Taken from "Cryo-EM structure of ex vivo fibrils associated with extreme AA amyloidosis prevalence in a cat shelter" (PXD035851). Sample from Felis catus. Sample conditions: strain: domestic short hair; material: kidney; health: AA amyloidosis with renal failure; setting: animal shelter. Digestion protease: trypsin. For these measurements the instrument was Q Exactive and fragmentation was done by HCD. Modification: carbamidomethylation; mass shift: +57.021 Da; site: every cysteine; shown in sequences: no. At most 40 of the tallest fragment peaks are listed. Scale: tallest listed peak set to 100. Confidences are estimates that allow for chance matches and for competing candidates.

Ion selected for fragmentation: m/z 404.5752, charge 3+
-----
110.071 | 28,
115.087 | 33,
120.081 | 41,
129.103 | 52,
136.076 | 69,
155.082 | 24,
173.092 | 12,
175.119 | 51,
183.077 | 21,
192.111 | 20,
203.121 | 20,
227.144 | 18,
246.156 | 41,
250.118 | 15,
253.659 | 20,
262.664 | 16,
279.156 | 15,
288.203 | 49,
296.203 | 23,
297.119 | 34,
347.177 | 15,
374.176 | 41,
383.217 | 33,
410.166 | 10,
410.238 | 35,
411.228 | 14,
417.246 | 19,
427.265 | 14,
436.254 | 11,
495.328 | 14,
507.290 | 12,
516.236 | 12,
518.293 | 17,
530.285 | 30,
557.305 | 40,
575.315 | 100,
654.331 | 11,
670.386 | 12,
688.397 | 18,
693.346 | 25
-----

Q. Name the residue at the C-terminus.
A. Arginine (R)

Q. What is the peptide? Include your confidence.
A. {"QKVAPLGTELR": 0.99}

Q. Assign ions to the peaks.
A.
  175.119 y_1
  288.203 y_2
  417.246 y_3
  518.293 y_4
  575.315 y_5
  688.397 y_6
  427.265 b_4
  262.664 b_5²⁺
  557.305 y_5-H2O
  279.156 y_5-H2O²⁺
  670.386 y_6-H2O
  120.081 b_2-H2O²⁺
  410.238 b_4-NH3
  507.290 b_5-NH3
  253.659 b_5-H2O²⁺